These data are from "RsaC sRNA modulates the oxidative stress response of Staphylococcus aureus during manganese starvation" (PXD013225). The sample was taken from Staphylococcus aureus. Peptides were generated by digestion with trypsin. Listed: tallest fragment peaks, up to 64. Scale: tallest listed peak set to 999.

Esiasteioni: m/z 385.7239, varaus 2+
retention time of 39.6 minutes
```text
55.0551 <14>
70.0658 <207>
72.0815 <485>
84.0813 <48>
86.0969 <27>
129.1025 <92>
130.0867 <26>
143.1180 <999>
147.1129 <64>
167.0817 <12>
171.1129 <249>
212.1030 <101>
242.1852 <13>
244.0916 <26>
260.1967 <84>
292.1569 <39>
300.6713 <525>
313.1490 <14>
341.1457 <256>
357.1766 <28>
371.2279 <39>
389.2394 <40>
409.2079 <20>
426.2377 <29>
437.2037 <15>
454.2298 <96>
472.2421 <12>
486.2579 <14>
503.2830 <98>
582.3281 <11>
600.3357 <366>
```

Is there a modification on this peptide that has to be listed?
No, there is none to report.

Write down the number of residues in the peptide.
Its length is 7 residues.

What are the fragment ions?
y1 +K at 147.1129, y2 +L at 260.1967, y3 +E at 389.2394, y4 +N at 503.2830, y5 +P at 600.3357, y5²⁺ at 300.6713, b2 +AV at 171.1129, y1-H2O at 129.1025, y1-NH3 at 130.0867, y2-H2O at 242.1852, y3-H2O at 371.2279, y4-NH3 at 486.2579, y5-H2O at 582.3281, y5-NH3²⁺ at 292.1569, a2 at 143.1180, int PN at 212.1030, int NE at 244.0916, int PNE at 341.1457, int NEL at 357.1766, int PNEL at 454.2298, immonium P at 70.0658, immonium V at 72.0815, immonium K-NH3 at 84.0813, immonium L/I at 86.0969

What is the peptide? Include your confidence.
- AVPNELK (confidence 99%)

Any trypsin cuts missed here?
It has none.

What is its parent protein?
Glycine cleavage system H protein (gcvH, P64213), residues 2 to 8.

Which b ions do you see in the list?
b2.